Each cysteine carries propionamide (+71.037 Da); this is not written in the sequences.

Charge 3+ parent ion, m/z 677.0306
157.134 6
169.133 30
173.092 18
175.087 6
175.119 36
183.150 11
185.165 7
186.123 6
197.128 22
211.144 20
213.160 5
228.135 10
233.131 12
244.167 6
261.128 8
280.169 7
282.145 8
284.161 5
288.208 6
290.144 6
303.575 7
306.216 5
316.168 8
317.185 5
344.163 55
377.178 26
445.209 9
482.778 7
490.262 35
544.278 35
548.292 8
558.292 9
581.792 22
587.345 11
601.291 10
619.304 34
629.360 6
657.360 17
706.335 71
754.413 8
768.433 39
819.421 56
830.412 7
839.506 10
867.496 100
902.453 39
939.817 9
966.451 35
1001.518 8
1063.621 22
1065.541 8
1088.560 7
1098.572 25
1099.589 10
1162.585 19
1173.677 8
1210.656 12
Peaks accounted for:
y1 +R 175.119
y2 +D 290.144
y3 +S 377.178
y4 +L 490.262
y5 +E 619.304
y6 +S 706.335
y7 +L 819.421
y8 +M[Oxidation] 966.451
y10 +PV 1162.585
y10++ 581.792
b2 +LP 211.144
b7 768.433
b8 +V 867.496
b10 +PV 1063.621
b11 +M[Oxidation] 1210.656
y5-H2O 601.291
y8-CH4SO 902.453
b3-H2O 306.216
a2 183.150
a8 839.506
internal VP-CO 169.133
internal VP 197.128
internal M[Oxidation]L-CO 233.131
internal M[Oxidation]L 261.128
internal PPS 282.145
internal PVM[Oxidation] 344.163
internal PPSY 445.209
internal PPSYV 544.278
Match: LPLPPSYVPVM[Oxidation]LSELSDR, 0.99
Modifications: oxidation on M11; Chemical formula: C92H149N21O28S; Intensity explained: 76%; Source protein: UDP-glucuronosyltransferase (LOC100138908, A0A3Q1LYU5); Protein positions: 190-207; Measured neutral mass: 2028.070 Da; Order taken from the database: L1-P2, L3-Y7, P9-V10

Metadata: The sample under study is from Bos taurus. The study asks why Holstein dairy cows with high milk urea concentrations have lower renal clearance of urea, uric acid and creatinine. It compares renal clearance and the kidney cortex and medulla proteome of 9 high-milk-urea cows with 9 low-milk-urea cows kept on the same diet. The sample: strain: German Holstein; material: kidney cortex and medulla; medium: total mixed ration, 15% crude protein. Protein cleavage by trypsin. Instrument | Q Exactive HF.